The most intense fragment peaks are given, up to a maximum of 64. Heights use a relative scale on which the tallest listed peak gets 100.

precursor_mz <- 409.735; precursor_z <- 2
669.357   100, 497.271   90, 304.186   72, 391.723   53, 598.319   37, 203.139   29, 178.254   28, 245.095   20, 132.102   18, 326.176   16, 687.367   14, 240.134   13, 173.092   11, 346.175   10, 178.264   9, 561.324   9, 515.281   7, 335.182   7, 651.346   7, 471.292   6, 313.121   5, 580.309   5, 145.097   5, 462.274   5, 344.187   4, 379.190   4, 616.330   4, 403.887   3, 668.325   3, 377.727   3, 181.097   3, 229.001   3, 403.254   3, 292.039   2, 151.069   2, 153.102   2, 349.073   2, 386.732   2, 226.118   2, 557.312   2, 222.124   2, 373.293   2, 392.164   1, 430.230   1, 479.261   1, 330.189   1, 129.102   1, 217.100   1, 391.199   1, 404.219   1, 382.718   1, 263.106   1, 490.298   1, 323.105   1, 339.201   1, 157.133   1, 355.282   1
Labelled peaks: 132.10 -> y1 | 203.14 -> y2 | 304.19 -> y3 | 403.25 -> y4 | 561.32 -> y6 | 515.28 -> b5 | 616.33 -> b6 | 687.37 -> b7 | 344.19 -> b7^2 | 240.13 -> b2-18 | 497.27 -> b5-18 | 598.32 -> b6-18 | 669.36 -> b7-18 | 335.18 -> b7-18^2 | 145.10 -> TA-28 internal | 173.09 -> TA internal
Ranked matches: {"EKSAVTAL": "high"}
Molecular formula: C35H63N9O13; Calculated monoisotopic mass: 817.4545 Da; Explained intensity: 66%; Bonds covered: 5 of 7; Protein: Hemoglobin subunit beta (HBB, P68871); Location: 8-15

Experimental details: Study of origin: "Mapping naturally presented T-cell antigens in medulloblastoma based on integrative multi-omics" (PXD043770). Organism of origin: Homo sapiens. Sample conditions: material: brain tumor tissue; clinical group: medulloblastoma; extract: HLA class I immunoprecipitation (W6/32). Note that the peptides were measured with no protease digestion. The fragmentation method was CID, and the measurements were made on Orbitrap Fusion Lumos.